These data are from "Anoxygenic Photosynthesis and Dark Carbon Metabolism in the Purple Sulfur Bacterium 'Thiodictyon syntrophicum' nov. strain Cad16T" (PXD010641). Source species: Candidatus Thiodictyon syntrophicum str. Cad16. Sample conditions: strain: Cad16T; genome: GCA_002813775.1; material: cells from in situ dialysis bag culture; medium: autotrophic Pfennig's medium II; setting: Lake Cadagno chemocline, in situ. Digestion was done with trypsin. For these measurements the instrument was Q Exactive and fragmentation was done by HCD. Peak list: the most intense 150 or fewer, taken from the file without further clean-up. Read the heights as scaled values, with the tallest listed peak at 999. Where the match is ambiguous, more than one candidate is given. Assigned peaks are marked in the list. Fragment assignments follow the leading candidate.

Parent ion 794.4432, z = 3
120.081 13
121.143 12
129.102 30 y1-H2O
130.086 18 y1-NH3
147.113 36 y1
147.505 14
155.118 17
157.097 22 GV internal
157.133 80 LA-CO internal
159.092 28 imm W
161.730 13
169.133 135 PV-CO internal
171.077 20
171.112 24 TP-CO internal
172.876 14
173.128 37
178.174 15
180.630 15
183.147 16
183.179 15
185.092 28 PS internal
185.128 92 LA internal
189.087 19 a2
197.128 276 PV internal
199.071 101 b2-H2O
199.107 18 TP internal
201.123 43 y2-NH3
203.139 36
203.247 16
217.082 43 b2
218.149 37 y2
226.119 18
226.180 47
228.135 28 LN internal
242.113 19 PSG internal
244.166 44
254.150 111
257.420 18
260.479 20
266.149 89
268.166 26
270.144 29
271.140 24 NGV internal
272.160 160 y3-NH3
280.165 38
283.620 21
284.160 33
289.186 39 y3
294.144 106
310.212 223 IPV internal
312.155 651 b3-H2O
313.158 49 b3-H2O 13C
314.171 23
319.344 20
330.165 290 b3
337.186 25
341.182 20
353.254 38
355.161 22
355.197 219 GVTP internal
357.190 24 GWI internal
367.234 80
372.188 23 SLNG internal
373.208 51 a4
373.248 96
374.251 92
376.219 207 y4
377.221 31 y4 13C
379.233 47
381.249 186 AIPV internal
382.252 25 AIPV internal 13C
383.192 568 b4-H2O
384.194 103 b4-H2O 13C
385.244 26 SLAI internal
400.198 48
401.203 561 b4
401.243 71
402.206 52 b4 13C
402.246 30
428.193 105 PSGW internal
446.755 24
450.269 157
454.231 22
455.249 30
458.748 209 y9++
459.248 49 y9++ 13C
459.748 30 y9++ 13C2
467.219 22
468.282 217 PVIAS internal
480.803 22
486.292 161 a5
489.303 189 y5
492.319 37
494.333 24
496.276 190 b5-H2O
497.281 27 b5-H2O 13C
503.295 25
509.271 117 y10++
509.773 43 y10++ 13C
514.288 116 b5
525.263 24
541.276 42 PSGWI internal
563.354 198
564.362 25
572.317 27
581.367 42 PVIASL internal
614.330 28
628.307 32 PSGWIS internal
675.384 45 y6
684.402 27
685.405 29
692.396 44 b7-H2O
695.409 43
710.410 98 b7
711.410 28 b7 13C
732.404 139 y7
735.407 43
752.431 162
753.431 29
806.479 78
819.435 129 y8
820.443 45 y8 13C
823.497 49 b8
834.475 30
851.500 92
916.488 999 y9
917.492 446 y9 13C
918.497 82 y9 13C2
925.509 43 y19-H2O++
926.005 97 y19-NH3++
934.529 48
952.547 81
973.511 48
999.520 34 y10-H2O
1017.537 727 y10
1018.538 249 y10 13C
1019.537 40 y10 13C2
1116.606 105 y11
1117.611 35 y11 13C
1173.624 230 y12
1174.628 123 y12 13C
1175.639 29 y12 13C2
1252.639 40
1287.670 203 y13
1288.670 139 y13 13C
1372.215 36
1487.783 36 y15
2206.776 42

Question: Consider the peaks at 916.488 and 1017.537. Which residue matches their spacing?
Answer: The gap equals 101.049 and corresponds to threonine (T), which has a residue mass of 101.048.

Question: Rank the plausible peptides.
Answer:
1) ESLAIPVIASLNGVTPSGWISAAK (confident)